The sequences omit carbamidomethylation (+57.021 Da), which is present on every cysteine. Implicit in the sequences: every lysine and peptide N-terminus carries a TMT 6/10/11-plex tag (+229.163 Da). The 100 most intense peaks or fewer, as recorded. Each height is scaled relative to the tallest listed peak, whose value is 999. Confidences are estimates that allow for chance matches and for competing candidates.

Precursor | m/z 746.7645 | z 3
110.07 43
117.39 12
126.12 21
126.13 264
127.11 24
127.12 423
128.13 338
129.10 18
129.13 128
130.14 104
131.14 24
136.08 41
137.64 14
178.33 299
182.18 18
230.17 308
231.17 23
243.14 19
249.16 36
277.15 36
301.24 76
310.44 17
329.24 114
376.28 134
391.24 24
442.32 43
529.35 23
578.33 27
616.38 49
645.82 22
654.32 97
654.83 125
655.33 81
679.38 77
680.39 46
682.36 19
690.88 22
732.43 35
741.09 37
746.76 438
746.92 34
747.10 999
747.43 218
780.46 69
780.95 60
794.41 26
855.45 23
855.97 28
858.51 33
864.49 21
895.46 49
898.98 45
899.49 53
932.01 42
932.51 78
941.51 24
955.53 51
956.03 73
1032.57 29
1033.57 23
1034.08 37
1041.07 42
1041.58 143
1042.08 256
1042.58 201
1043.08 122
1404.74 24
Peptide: VISSIEQKTDTSDK
Confidence: confident
Modified residues: only the fixed ones
Molecular formula: C88[13C]12H171N20[15N]3O33
Calculated monoisotopic mass: 2237.2723 Da
Precursor error: -0.3 ppm
Share of listed intensity explained: 70%
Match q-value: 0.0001
Observed mass: 2237.272 Da
Peak identities: 747.10 p^3 M+1, 746.76 p^3, 127.12 tag reporter, 128.13 tag reporter, 230.17 tag ion, 126.13 tag reporter, 747.43 p^3 M+2, 376.28 y1, 129.13 tag reporter, 329.24 b1, 130.14 tag reporter, 932.51 b13^2 M+1, 679.38 y4, 301.24 a1, 956.03 y13^2 M+1, 780.46 b10^2, 780.95 b10^2 M+1, 899.49 y12^2 M+1, 955.53 y13^2, 616.38 b4, 895.46 y6, 680.39 y4 M+1, 898.98 y12^2, 442.32 b2, 932.01 b13^2, 741.09 p-NH3^3, 858.51 b6, 578.33 y3, 794.41 y5, 131.14 tag reporter, 529.35 b3, 855.45 y11^2, 231.17 tag ion M+1, 690.88 y8^2, 126.12 tag reporter

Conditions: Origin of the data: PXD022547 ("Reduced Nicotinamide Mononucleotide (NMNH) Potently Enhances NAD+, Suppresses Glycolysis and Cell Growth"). Organism of origin: Homo sapiens. Conditions of this sample: material: cultured cells. Proteins were digested with trypsin. Instrument = Orbitrap Fusion Lumos; fragmentation = HCD.